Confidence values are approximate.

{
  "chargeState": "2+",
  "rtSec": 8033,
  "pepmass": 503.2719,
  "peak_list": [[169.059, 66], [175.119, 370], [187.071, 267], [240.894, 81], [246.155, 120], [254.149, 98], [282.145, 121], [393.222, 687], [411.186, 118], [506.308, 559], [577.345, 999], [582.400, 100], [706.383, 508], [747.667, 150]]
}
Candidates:
  EGLEAIFAR (prob. 0.99)
PTMs: none | Error: +0.2 ppm | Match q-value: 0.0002
Annotation:
577.35 y(5)
393.22 y(3)
506.31 y(4)
706.38 y(6)
175.12 y(1)
187.07 b(2)
282.15 b(3)-H2O
246.16 y(2)
411.19 b(4)-H2O
169.06 b(2)-H2O

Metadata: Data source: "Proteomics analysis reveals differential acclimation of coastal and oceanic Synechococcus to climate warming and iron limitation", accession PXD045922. Recorded for this sample: organism: Synechococcus sp; material: cells; medium: Aquil synthetic seawater. The proteins had been digested by trypsin. Note that the instrument was Q Exactive.